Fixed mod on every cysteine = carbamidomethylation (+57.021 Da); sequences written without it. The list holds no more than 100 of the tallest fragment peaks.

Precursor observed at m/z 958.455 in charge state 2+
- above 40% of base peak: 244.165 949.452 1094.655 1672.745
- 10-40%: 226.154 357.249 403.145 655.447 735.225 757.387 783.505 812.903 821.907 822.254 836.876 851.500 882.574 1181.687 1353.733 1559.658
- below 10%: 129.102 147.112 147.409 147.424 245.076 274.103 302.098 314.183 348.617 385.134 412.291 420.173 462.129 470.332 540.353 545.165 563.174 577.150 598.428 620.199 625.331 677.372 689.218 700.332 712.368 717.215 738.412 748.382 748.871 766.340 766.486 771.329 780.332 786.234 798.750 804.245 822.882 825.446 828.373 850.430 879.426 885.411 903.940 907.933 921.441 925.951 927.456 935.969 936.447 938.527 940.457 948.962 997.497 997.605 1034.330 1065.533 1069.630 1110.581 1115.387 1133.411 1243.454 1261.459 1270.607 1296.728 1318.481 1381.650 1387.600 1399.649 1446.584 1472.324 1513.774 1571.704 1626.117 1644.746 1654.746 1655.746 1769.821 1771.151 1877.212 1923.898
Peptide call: TGDECGDSPDVQGKILPK (almost certain)
Molecular formula: C79H130N22O31S; Theoretical neutral mass: 1914.8993 Da; Share of listed intensity explained: 84%; Backbone bonds with an ion: 17 of 17; Order taken from the database: none
Annotation: 147.112 is y(1), 244.165 is y(2), 357.249 is y(3), 470.332 is y(4), 598.428 is y(5), 655.447 is y(6), 783.505 is y(7), 882.574 is y(8), 997.605 is y(9), 1094.655 is y(10), 1181.687 is y(11), 1296.728 is y(12), 1353.733 is y(13), 677.372 is y(13)++, 1513.774 is y(14), 757.387 is y(14)++, 821.907 is y(15)++, 879.426 is y(16)++, 907.933 is y(17)++, 274.103 is b(3), 403.145 is b(4), 563.174 is b(5), 620.199 is b(6), 735.225 is b(7), 822.254 is b(8), 1034.330 is b(10), 1133.411 is b(11), 1261.459 is b(12), 1318.481 is b(13), 1446.584 is b(14), 1559.658 is b(15), 780.332 is b(15)++, 1672.745 is b(16), 836.876 is b(16)++, 885.411 is b(17)++, 129.102 is y(1)-H2O, 226.154 is y(2)-H2O, 766.486 is y(7)-NH3, 748.382 is y(14)-H2O++, 748.871 is y(14)-NH3++, 812.903 is y(15)-H2O++, 385.134 is b(4)-H2O, 545.165 is b(5)-H2O, 717.215 is b(7)-H2O, 804.245 is b(8)-H2O, 1115.387 is b(11)-H2O, 1243.454 is b(12)-H2O, 771.329 is b(15)-H2O++, 1654.746 is b(16)-H2O, 828.373 is b(16)-NH3++, 1644.746 is a(16), 949.452 is precursor-H2O++, 245.076 is internal DE, 302.098 is internal GDE, 314.183 is internal QGK, 412.291 is internal GKIL, 462.129 is internal GDEC, 625.331 is internal PDVQGK, 1655.746 is b(16)-H2O 13C

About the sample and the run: The peptide ions were fragmented by HCD. Material: synthetic peptides.